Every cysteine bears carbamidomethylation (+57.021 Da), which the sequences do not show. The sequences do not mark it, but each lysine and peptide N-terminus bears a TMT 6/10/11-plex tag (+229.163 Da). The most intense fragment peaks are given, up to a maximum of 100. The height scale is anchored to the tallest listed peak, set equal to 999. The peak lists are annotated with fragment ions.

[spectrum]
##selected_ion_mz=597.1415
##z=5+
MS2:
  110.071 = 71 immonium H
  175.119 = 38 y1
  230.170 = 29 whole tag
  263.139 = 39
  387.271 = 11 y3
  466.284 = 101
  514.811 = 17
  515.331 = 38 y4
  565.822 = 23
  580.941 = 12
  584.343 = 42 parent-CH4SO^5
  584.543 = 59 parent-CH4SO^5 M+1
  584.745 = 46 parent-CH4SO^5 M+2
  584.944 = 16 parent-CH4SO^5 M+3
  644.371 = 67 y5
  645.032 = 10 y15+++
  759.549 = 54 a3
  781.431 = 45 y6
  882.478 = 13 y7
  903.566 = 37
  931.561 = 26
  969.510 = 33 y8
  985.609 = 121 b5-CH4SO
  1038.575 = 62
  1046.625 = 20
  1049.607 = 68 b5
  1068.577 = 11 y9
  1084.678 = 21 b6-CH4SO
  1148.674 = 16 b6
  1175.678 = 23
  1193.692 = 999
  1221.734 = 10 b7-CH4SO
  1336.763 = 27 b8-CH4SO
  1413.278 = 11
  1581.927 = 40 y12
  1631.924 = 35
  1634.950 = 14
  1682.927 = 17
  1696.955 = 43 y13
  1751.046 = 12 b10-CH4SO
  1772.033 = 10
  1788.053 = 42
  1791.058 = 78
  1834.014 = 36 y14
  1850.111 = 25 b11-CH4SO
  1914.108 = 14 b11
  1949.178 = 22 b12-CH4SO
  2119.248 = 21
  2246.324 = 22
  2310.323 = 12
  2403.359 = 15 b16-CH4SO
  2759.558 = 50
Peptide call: TKVM[Oxidation]DVHDGKVVSTHEQVLR
Est. probability: 0.99
Modified residues: oxidation on M4
Formula: C121[13C]12H224N33[15N]3O38S
Precursor mass error: -0.9 ppm
Bond coverage: 12 of 19
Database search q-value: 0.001
Precursor neutral mass: 2980.671 Da
Residues whose order the peaks leave open: T1-D5, G9-V11, V18-L19

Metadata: The sample was sourced from Homo sapiens. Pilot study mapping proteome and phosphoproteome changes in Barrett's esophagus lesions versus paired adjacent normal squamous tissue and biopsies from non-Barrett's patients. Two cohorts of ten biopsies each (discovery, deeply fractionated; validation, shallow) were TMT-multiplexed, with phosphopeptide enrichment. The sample: material: esophageal biopsy; multiplexed: Barrett's esophagus, paired adjacent normal and non-Barrett's control biopsies. Protease: trypsin. Analysis was carried out on Q Exactive HF-X. Fragments with a clear isotope pattern were recalculated as singly charged ions.